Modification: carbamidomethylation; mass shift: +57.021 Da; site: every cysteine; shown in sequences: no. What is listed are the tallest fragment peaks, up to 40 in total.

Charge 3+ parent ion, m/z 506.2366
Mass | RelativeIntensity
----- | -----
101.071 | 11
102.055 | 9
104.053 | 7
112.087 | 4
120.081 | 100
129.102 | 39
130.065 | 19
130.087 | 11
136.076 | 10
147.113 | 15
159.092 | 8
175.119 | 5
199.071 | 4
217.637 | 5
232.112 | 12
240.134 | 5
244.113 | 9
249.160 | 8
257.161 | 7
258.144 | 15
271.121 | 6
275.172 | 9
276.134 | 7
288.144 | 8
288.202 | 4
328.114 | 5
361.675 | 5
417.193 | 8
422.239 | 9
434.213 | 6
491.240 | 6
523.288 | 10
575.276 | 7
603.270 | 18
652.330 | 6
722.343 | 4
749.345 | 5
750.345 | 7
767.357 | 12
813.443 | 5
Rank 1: MREWFS(fo)ETFQK
Confidence: 0.90
Molecular formula: C69H97N17O20S; Calculated mass: 1515.6816 Da; Error: +4.2 ppm; Intensity explained: 74%; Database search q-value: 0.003; Protein: Apolipoprotein C-I (APOC1, P02654); Location: 64-74; Protein's organism: Homo sapiens; Order taken from the database: M1-E3
Marked peaks: 101.071 -> immonium Q, 102.055 -> immonium E, 104.053 -> immonium M, 112.087 -> immonium R-NH3, 120.081 -> immonium F, 129.102 -> y1-H2O, 130.087 -> y1-NH3, 147.113 -> y1, 159.092 -> immonium W, 257.161 -> y2-H2O, 258.144 -> y2-NH3, 271.121 -> b2-NH3, 275.172 -> y2, 276.134 -> int FQ, 417.193 -> b3, 422.239 -> y3, 523.288 -> y4, 575.276 -> a4, 603.270 -> b4, 652.330 -> y5, 722.343 -> a5, 749.345 -> y6-H2O, 750.345 -> b5, 767.357 -> y6

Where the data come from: Sample: Homo sapiens. Sample conditions: material: HDL from plasma; clinical group: hemodialysis, non-diabetic. Protease for the digest: trypsin. Mass spectrometer: Q Exactive.